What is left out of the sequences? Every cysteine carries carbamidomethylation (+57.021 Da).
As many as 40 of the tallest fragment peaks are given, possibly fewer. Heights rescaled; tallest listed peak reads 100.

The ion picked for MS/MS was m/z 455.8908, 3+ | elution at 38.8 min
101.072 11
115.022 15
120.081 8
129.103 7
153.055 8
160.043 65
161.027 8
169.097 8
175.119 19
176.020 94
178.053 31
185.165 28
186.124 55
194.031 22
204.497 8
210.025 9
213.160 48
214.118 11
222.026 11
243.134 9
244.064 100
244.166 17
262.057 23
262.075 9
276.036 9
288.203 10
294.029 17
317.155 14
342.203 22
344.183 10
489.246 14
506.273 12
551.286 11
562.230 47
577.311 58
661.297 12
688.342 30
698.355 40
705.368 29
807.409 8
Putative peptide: CKGTDVQAW[+31.9898]IR (90%)
Elemental formula: C57H92N18O19S
Precursor mass error: -0.1 ppm
Share of listed intensity explained: 25%
Source protein: Lysozyme C (LYZ, P00698)
Location: 133-143
Precursor neutral mass: 1364.651 Da
Order taken from the database: C1-D5
Peaks accounted for:
| m/z | ion |
|---|---|
| 101.072 | imm Q |
| 175.119 | y1 |
| 288.203 | y2 |
| 489.246 | y3-17 |
| 506.273 | y3 |
| 562.230 | b5 |
| 577.311 | y4 |
| 661.297 | b6 |
| 688.342 | y5-17 |
| 705.368 | y5 |

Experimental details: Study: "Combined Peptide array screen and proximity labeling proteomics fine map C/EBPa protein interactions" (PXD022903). The sample under study is from Homo sapiens. Sample conditions: strain: NB4; material: cells; extract: neutravidin pulldown of biotinylated proteins; method: BioID, label-free DDA, Q Exactive HF-X. Proteolytic enzyme: trypsin. Fragmentation was carried out by HCD.